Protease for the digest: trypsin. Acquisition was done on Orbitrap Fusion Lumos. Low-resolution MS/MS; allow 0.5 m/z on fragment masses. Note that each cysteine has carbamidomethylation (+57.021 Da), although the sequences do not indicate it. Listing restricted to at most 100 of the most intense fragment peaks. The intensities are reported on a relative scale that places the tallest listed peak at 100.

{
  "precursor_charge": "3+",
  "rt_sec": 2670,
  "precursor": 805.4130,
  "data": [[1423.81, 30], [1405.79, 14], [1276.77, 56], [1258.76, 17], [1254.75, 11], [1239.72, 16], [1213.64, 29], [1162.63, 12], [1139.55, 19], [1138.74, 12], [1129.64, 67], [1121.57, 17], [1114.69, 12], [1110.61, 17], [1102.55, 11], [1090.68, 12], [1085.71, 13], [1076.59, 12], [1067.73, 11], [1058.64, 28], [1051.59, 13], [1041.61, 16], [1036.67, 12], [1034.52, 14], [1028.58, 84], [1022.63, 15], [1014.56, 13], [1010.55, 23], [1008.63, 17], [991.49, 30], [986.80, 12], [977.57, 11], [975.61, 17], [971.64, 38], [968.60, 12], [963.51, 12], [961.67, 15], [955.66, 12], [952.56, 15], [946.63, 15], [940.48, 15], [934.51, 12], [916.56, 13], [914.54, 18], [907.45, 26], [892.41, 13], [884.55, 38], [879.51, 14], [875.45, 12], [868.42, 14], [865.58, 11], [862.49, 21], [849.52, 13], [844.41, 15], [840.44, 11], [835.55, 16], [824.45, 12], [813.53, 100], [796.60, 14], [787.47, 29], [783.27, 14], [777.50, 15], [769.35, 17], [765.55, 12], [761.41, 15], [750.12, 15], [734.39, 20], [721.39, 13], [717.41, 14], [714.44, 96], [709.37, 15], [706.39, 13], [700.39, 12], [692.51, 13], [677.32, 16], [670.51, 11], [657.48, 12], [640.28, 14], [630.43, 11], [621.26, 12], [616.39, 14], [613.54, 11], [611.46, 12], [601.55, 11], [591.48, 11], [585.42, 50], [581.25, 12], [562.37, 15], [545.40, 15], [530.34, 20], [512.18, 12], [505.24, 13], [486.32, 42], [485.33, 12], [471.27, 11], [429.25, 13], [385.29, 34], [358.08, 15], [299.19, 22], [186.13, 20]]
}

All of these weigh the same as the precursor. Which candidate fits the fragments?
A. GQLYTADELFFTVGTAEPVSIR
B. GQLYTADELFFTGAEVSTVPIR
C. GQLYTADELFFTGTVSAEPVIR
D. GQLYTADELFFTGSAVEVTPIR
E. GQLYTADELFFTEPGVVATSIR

Candidate D. Ion types: b and y; matched: 12 for A, 15 for B, 14 for C, 19 for D and 11 for E.

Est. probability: 0.99
Identified fragments: y7+ = 813.53 | y6+ = 714.44 | y10+ = 1028.58 | y11+ = 1129.64 | y12+ = 1276.77 | y5+ = 585.42 | y4+ = 486.32 | y8+ = 884.55 | y9+ = 971.64 | y3+ = 385.29 | b9+ = 991.49 | y13+ = 1423.81 | y19++ = 1058.64 | y10-H2O+ = 1010.55 | b3+ = 299.19 | b2+ = 186.13 | b10-NH3+ = 1121.57 | a10+ = 1110.61 | b6-H2O+ = 616.39 | a7+ = 721.39 | a9+ = 963.51